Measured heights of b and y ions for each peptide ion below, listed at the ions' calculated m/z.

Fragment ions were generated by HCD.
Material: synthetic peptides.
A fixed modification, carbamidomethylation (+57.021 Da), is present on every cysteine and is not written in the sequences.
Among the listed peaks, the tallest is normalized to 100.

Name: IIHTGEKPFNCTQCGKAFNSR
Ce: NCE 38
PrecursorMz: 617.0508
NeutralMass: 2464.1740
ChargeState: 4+
peak_mz: [175.12,262.15,364.23,376.19,470.23,523.26,534.26,594.30,664.80,721.82,779.42,795.35,843.88,843.89,876.49,939.45,1067.51]
height: [61,19,45,40,19,52,22,100,31,29,64,22,81,81,31,58,22]
assignment: ["y1+","y2+","b3+","y3+","y8++","y4+","y9++","y5+","y11++","y12++","y7+","y13++","y14++","b14++","b8+","y8+","y9+"]

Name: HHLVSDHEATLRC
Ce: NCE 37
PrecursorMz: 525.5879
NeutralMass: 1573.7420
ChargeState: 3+
peak_mz: [138.07,179.05,275.13,335.15,345.17,388.21,413.70,443.71,448.23,478.22,487.28,501.23,513.74,544.74,549.28,574.31,594.28,620.32,650.82,689.34,719.35,749.36,826.40,886.42,1001.45,1088.48,1187.55,1300.63]
height: [5,17,66,9,18,12,18,24,13,12,6,5,3,16,35,2,15,100,14,39,9,71,2,21,5,20,12,3]
assignment: ["b2++","y1+","b2+","y2+","b6++","b3+","b7++","y7++","y3+","b8++","b4+","y8++","b9++","y9++","y4+","b5+","y10++","y5+","y11++","b6+","y12++","y6+","b7+","y7+","y8+","y9+","y10+","y11+"]

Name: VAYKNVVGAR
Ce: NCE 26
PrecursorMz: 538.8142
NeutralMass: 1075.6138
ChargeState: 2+
peak_mz: [171.11,175.12,246.16,303.18,334.18,372.23,402.25,453.76,462.27,489.28,501.31,576.31,615.36,675.38,743.45,774.45,902.51,906.52,977.55]
height: [21,9,2,13,10,22,20,100,5,58,16,6,74,7,28,4,1,23,4]
assignment: ["b2+","y1+","y2+","y3+","b3+","y7++","y4+","y8++","b4+","y9++","y5+","b5+","y6+","b6+","y7+","b7+","b9+","y8+","y9+"]

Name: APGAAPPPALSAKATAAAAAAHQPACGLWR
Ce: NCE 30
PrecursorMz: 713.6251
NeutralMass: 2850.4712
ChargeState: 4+
peak_mz: [169.10,175.12,226.12,297.16,368.19,562.77,598.29,633.81,641.33,669.33,708.04,740.37,757.92,764.07,774.40,793.41,796.42,826.41,828.77,852.45,859.42,861.93,925.98,927.49,961.49,1005.01,1061.55,1124.54,1145.60,1194.12,1195.58,1337.65,1408.69]
height: [47,20,73,66,34,19,10,7,9,6,10,14,12,16,10,21,70,15,83,11,100,15,9,8,10,14,7,20,24,23,13,7,7]
assignment: ["b2+","y1+","b3+","b4+","b5+","y9++","y10++","y11++","y19+++","y12++","y21+++","y14++","b18++","y23+++","b26+++","b27+++","y24+++","y16++","y25+++","y26+++","y7+","y17++","y18++","y29+++","y19++","y20++","y21++","y9+","y23++","y24++","y10+","y12+","y13+"]

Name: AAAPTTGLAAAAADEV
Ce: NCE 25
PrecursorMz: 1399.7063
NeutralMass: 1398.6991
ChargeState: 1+
peak_mz: [570.29,575.27,646.30,683.37,717.34,754.41,825.45,830.43,887.45,896.48,967.52,988.49,1038.56,1153.58,1186.59,1257.63,1282.63]
height: [3,4,5,68,10,97,100,4,9,100,84,9,40,23,68,20,30]
assignment: ["b7+","y6+","y7+","b8+","y8+","b9+","b10+","y9+","y10+","b11+","b12+","y11+","b13+","b14+","y13+","y14+","b15+"]

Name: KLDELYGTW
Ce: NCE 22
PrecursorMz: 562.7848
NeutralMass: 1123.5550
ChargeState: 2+
peak_mz: [205.10,242.19,306.14,357.21,363.17,381.71,410.22,460.74,486.26,526.23,599.34,639.31,762.40,768.36,819.42,883.38,920.47]
height: [96,2,21,4,16,1,1,5,6,13,24,4,42,1,23,1,100]
assignment: ["y1+","b2+","y2+","b3+","y3+","b6++","b7++","b8++","b4+","y4+","b5+","y5+","b6+","y6+","b7+","y7+","b8+"]

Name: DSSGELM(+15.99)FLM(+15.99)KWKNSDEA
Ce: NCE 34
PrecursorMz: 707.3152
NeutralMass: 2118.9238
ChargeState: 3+
peak_mz: [203.07,219.10,334.12,347.12,421.16,476.16,489.24,535.20,589.25,619.30,663.29,692.83,766.35,822.89,849.37,850.39,915.92,977.47]
height: [100,8,3,7,6,8,4,10,4,6,30,12,19,19,22,18,20,13]
assignment: ["b2+","y2+","y3+","b4+","y4+","b5+","y8++","y5+","b6+","y10++","y6+","y11++","y12++","y13++","y7+","b14++","y15++","y8+"]

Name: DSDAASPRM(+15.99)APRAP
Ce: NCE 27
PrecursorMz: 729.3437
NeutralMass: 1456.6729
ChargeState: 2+
peak_mz: [116.07,318.09,440.26,456.25,460.17,511.30,535.28,547.20,570.80,628.31,636.29,658.33,671.83,1018.43]
height: [2,2,4,3,4,3,3,3,81,4,19,6,100,3]
assignment: ["y1+","b3+","y4+","y8++","b5+","y5+","y10++","b6+","y11++","y12++","b12++","y6+","y13++","b10+"]

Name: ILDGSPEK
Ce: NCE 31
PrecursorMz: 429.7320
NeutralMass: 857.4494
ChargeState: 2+
peak_mz: [147.11,227.18,276.16,342.20,373.21,460.24,517.26,632.29,745.37]
height: [18,15,2,3,41,5,29,100,58]
assignment: ["y1+","b2+","y2+","b3+","y3+","y4+","y5+","y6+","y7+"]

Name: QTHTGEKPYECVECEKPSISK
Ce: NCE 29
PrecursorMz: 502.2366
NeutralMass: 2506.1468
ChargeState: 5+
peak_mz: [147.11,234.14,234.61,266.16,316.83,330.21,347.23,348.17,367.17,392.87,394.73,434.26,444.53,446.21,468.22,474.74,521.75,531.31,539.27,575.93,586.27,588.80,618.63,654.28,659.41,666.29,668.82,680.65,714.33,715.82,733.34,788.45,814.87,863.39,948.48,1077.52]
height: [35,45,2,14,4,7,5,2,6,4,6,8,4,10,4,96,6,90,100,18,41,43,5,8,16,11,30,15,15,4,11,10,4,13,8,6]
assignment: ["y1+","y2+","b4++","y5++","y8+++","y6++","y3+","b9+++","b3+","y10+++","y7++","y4+","b11+++","y11+++","b4+","y8++","b9++","y5+","y9++","y14+++","b10++","y10++","y15+++","b6+","y6+","b11++","y11++","y17+++","y18+++","b12++","y12++","y7+","y13++","y14++","y8+","y9+"]